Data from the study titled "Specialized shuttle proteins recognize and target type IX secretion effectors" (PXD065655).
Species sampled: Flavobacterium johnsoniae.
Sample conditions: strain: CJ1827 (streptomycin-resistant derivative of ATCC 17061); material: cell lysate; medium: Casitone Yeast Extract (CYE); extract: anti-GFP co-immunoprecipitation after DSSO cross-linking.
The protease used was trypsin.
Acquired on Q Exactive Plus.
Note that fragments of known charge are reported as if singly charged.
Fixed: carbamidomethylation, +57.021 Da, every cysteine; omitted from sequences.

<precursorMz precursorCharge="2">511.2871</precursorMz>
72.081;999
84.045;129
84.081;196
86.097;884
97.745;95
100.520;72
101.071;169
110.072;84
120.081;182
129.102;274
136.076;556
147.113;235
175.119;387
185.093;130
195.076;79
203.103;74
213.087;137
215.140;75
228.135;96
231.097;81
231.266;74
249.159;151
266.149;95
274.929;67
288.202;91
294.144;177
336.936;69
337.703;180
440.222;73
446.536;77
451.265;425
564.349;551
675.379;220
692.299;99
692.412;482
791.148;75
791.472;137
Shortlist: {"ETVQLYIR": "99%"}
Elemental formula: C46H76N12O14; Calculated monoisotopic mass: 1020.5604 Da; Share of listed intensity explained: 68%; Cleavages seen: 6 of 7; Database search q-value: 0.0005; Neutral mass: 1020.560 Da; Residues whose order the peaks leave open: E1-T2
Fragment matches:
72.081;999 (imm. V)
84.045;129 (imm. E-H2O)
84.081;196 (unknown)
86.097;884 (imm. L/I)
97.745;95 (unknown)
100.520;72 (unknown)
101.071;169 (imm. Q)
110.072;84 (unknown)
120.081;182 (unknown)
129.102;274 (unknown)
136.076;556 (imm. Y)
147.113;235 (unknown)
175.119;387 (y1)
185.093;130 (unknown)
195.076;79 (unknown)
203.103;74 (a2)
213.087;137 (b2-H2O)
215.140;75 (unknown)
228.135;96 (internal-VQ)
231.097;81 (b2)
231.266;74 (unknown)
249.159;151 (unknown)
266.149;95 (unknown)
274.929;67 (unknown)
288.202;91 (y2)
294.144;177 (unknown)
336.936;69 (unknown)
337.703;180 (unknown)
440.222;73 (unknown)
446.536;77 (unknown)
451.265;425 (y3)
564.349;551 (y4)
675.379;220 (y5-NH3)
692.299;99 (unknown)
692.412;482 (y5)
791.148;75 (unknown)
791.472;137 (y6)